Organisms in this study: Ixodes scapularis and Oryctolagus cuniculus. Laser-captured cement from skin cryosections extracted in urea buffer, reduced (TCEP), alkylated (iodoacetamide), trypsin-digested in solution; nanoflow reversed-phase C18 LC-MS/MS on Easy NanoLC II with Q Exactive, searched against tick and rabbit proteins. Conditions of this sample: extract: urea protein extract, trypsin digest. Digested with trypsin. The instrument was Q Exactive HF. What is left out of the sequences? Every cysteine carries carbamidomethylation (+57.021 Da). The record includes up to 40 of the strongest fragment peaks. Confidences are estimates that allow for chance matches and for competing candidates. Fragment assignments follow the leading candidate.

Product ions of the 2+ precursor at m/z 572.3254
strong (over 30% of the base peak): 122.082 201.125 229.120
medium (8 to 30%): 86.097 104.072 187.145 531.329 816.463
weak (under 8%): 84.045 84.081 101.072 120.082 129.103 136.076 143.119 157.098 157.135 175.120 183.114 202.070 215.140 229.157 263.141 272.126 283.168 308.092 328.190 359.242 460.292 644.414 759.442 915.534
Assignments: {"y1+ +R": 175.120, "y3+ +AI": 359.242, "y4+ +T": 460.292, "y5+ +A": 531.329, "y6+ +L": 644.414, "y7+ +D": 759.442, "y8+ +G": 816.463, "y9+ +V": 915.534, "b2+ +DL": 229.120, "b3+ +V": 328.190, "a2+": 201.125, "int VG-CO": 129.103, "int VG": 157.098, "int VGD": 272.126, "imm(L/I)": 86.097}
Likeliest peptide: DLVGDLATAIR
Assignment confidence: near certain, 99%
Modified residues: none
Molecular formula: C49H86N14O17
Intensity explained: 52%
Bond coverage: 8 of 10
Precursor neutral mass: 1142.636 Da